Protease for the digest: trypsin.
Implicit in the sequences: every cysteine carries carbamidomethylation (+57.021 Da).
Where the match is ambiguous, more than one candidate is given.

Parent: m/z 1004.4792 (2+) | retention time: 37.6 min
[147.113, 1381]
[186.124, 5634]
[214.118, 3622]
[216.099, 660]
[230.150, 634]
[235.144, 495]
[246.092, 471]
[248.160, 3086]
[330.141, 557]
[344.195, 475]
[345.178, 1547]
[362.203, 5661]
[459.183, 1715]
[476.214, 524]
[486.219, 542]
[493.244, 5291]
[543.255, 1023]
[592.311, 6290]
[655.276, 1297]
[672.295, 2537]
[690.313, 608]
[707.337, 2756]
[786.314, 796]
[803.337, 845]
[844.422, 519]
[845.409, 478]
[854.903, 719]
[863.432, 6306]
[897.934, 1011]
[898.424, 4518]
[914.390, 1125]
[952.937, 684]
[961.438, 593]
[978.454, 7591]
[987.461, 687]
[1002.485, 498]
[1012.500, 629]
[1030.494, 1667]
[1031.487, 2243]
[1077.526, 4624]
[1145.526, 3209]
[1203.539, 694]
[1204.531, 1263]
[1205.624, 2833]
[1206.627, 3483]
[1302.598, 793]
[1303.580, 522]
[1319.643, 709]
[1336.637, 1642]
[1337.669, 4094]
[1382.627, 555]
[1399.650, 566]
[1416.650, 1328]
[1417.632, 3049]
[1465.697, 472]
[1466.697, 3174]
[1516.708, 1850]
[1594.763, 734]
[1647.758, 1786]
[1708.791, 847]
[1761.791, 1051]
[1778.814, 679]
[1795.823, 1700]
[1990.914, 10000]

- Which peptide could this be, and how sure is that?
  NVSNQEMKVDGVDVMNTK
Estimated confidence: 99%

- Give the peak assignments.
  978.45 is y(9) | 863.43 is y(8) | 592.31 is y(5) | 362.20 is y(3) | 186.12 is a(2) | 493.24 is y(4) | 1077.53 is y(10) | 214.12 is b(2) | 1206.63 is y(11) iso1 | 1145.53 is b(10) | 248.16 is y(2) | 1205.62 is y(11) | 707.34 is y(6) | 672.30 is b(6) | 459.18 is internal SNQE | 1030.49 is b(9) | 1336.64 is y(12) | 345.18 is y(3)-NH3 | 147.11 is y(1) | 1416.65 is b(13) | 655.28 is b(6)-NH3 | 914.39 is b(8)-NH3 | 543.26 is b(5) | 897.93 is y(16)²⁺ | 803.34 is b(7) | 786.31 is b(7)-NH3 | 1319.64 is y(12)-NH3 | 216.10 is internal NT | 230.15 is y(2)-H2O | 1012.50 is b(9)-H2O | 690.31 is y(6)-NH3 | 961.44 is y(9)-NH3 | 330.14 is internal SNQ | 476.21 is y(4)-NH3 | 845.41 is y(8)-H2O | 344.20 is y(3)-H2O | 1465.70 is y(13) | 246.09 is internal MN